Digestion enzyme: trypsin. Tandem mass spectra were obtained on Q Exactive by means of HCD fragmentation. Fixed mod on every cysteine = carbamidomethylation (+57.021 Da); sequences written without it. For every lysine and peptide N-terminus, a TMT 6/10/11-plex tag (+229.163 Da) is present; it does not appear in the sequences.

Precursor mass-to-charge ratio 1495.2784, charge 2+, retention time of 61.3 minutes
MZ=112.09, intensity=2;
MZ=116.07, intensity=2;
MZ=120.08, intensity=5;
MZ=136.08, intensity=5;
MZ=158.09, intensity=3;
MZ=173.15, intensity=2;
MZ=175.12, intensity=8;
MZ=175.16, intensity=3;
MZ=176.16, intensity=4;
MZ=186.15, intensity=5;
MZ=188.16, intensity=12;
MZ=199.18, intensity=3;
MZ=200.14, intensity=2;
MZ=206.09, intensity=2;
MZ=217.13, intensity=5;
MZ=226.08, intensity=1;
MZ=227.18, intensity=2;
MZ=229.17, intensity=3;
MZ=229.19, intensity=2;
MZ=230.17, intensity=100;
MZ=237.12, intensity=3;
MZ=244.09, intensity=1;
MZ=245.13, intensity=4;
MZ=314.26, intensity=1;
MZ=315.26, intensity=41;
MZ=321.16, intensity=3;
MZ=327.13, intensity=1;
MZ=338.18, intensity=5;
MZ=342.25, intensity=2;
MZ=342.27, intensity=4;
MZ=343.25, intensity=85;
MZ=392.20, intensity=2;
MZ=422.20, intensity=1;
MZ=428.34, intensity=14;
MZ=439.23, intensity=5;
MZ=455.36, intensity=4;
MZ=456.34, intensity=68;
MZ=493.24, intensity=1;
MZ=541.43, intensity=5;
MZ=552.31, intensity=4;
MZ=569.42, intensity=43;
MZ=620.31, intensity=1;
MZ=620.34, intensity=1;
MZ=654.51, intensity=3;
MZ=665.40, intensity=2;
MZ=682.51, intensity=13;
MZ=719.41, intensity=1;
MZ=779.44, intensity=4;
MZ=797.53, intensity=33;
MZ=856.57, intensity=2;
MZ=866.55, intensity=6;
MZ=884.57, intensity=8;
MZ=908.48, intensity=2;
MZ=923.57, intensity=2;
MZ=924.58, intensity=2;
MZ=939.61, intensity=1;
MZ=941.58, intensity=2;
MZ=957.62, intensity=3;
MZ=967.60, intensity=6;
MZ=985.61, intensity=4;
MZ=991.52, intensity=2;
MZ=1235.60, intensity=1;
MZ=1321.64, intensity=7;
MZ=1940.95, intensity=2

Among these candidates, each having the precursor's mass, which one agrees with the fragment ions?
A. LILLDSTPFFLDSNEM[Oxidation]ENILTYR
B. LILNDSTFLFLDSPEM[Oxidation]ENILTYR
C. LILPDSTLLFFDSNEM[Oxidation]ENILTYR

(A)
Count the b and y ions that match: 14 for A, 10 for B and 10 for C.

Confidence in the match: 99%
Assignments:
m/z 112.09: imm R-NH3
m/z 120.08: imm F
m/z 136.08: imm Y
m/z 158.09: y1-NH3
m/z 175.12: y1
m/z 199.18: int IL-CO
m/z 217.13: int PF-CO
m/z 226.08: int NE-H2O
m/z 227.18: int IL
m/z 230.17: intact tag
m/z 244.09: int NE
m/z 245.13: int PF
m/z 315.26: a1
m/z 321.16: y2-NH3
m/z 338.18: y2
m/z 343.25: b1
m/z 392.20: int PFF
m/z 422.20: y3-NH3
m/z 428.34: a2
m/z 439.23: y3
m/z 456.34: b2
m/z 493.24: int TPFF
m/z 541.43: a3
m/z 552.31: y4
m/z 569.42: b3
m/z 620.31: int PFFLD
m/z 654.51: a4
m/z 665.40: y5
m/z 682.51: b4
m/z 779.44: y6
m/z 797.53: b5
m/z 856.57: a6
m/z 866.55: b6-H2O
m/z 884.57: b6
m/z 908.48: y7
m/z 957.62: a7
m/z 967.60: b7-H2O
m/z 985.61: b7
m/z 991.52: y8-CH4SO
m/z 1321.64: y11-CH4SO